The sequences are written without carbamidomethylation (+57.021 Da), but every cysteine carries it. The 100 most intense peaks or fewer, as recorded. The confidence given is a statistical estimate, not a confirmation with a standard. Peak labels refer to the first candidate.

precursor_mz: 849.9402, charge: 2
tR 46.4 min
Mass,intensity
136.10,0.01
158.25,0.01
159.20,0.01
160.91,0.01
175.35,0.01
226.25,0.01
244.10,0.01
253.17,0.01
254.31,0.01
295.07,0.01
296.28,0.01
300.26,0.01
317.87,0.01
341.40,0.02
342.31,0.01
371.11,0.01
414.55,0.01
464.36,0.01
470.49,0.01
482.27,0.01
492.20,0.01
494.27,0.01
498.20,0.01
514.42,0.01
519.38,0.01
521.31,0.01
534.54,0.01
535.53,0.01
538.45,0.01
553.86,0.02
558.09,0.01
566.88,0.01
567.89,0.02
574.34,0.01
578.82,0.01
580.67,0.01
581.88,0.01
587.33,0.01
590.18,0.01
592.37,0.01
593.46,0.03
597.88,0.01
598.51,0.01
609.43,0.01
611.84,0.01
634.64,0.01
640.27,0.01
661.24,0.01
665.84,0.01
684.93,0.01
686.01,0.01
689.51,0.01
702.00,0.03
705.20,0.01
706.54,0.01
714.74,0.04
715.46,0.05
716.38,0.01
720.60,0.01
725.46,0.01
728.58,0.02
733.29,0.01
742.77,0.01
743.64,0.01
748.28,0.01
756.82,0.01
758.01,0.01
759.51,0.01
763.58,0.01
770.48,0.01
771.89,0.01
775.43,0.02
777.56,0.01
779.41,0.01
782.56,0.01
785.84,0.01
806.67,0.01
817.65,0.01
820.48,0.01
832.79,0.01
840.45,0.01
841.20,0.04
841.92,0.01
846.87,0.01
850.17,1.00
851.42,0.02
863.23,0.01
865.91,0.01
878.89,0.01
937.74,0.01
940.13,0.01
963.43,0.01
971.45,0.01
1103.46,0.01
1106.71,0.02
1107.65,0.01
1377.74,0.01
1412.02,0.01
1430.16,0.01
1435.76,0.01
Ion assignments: 175.35: y(1) +R | 720.60: y(6) | 971.45: y(8) +HN | 715.46: y(12)^2 | 728.58: b(6) | 1377.74: b(12) | 158.25: y(1)-NH3 | 841.20: precursor-H2O^2
Candidate: IRELSEHNPMLGFR (confidence 0.90)
PTMs: none; Elemental formula: C74H119N23O21S; Error: -0.8 ppm; Explained intensity: 8%; Order not fixed by the main ion series: I1-R2, E3-E6, H7-N8, P9-G12

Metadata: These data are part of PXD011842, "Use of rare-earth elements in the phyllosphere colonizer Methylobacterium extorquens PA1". Origin (species): Methylorubrum extorquens PA1. The sample: strain: PA1; material: bacterial cells. The digestion used trypsin. Data were collected with HCD fragmentation on Orbitrap Fusion. Fragment tolerance: 0.5 m/z.